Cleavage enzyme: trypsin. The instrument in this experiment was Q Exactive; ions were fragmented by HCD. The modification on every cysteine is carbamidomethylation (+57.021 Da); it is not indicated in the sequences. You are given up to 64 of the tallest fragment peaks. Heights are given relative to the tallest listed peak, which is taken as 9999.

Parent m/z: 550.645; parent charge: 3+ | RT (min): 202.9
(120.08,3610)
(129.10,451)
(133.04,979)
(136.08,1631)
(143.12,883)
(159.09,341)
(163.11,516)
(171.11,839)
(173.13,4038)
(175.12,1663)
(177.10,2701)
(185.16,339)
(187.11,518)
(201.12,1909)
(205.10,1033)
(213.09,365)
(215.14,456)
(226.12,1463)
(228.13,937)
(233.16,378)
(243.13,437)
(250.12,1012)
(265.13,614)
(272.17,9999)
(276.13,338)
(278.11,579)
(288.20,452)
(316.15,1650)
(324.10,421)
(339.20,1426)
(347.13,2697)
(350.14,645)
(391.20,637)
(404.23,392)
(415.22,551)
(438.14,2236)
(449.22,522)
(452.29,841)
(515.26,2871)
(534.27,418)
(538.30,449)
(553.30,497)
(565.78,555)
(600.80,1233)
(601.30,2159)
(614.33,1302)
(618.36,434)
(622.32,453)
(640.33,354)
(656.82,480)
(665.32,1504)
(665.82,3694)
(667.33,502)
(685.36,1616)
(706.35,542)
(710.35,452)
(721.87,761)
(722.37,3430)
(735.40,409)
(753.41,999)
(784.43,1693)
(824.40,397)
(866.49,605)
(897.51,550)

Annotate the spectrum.
175.12: y1; 272.17: y2; 515.26: y5; 614.33: y6; 685.36: y7; 784.43: y8; 897.51: y9; 618.36: y12(2+); 201.12: b2; 316.15: b3; 415.22: b4; 640.33: b6; 753.41: b7; 866.49: b8; 622.32: b6-18; 735.40: b7-18; 173.13: a2; 228.13: AVG internal; 339.20: PQL internal; 452.29: PQLI internal

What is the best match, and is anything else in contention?
SIDVPQLIVAVGADPR, probability 0.99